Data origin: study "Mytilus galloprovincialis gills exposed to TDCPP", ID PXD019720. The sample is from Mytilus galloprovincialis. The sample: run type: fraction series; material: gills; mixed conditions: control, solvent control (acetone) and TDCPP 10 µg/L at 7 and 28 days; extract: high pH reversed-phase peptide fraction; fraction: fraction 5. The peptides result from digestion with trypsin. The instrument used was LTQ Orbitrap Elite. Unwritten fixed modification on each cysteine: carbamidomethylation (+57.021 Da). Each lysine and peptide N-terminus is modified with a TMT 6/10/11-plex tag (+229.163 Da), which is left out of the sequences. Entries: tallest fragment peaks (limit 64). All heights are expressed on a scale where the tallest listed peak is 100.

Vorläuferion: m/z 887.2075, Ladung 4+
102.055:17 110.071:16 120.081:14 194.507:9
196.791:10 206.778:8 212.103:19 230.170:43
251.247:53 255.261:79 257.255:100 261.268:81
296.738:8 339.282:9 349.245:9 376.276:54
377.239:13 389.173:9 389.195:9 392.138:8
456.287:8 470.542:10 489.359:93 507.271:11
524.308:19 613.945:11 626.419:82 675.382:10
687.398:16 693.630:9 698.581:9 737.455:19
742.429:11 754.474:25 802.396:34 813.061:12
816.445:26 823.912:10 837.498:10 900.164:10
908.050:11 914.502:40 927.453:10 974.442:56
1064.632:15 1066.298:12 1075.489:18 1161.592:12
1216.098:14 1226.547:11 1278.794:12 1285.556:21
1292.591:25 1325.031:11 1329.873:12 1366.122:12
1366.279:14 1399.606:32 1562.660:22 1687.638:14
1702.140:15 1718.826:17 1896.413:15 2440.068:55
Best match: FFYDGDTLKDVDAETVDELCQHLK
Posterior probability: 0.90
Precursor mass error: +0.1 ppm; Intensity explained: 37%; Bonds covered: 10 of 23; Protein's organism: Mytilus galloprovincialis; Residues the ladder does not order: Y3-D4, G5-D6, L8-L19
Peak annotations: imm E 102.06, imm H 110.07, imm F 120.08, tag ion 230.17, a1 349.25, y1 376.28, b1 377.24, y2 489.36, b2 524.31, y3 626.42, y4-NH3 737.46, y4 754.47, b4 802.40, y5 914.50, b6 974.44, b7 1075.49